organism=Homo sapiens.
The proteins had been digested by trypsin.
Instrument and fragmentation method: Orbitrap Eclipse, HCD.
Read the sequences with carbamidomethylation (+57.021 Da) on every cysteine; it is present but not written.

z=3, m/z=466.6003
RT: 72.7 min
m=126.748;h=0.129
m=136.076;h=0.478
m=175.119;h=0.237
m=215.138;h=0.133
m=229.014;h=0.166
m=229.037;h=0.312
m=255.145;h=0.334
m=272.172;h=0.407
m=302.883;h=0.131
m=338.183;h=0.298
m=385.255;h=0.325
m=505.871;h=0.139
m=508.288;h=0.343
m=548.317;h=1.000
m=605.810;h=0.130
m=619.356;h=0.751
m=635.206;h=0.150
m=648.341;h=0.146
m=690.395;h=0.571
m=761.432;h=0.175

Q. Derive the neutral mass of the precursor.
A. 1396.779 Da [(m/z − 1.00728) × 3].

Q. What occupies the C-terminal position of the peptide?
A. Arginine (R)

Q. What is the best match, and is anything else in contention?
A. SLHIGLSAAYLPR
Certainty: 99%

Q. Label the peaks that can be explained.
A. [(136.08, "imm. Y"), (175.12, "y1+"), (255.15, "y2-NH3+"), (272.17, "y2+"), (338.18, "b3+"), (385.26, "y3+"), (508.29, "b5+"), (548.32, "y4+"), (619.36, "y5+"), (690.40, "y6+"), (761.43, "b8-H2O+")]

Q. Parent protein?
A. Protein mono-ADP-ribosyltransferase PARP4 (PARP4, Q9UKK3), residues 830 to 842.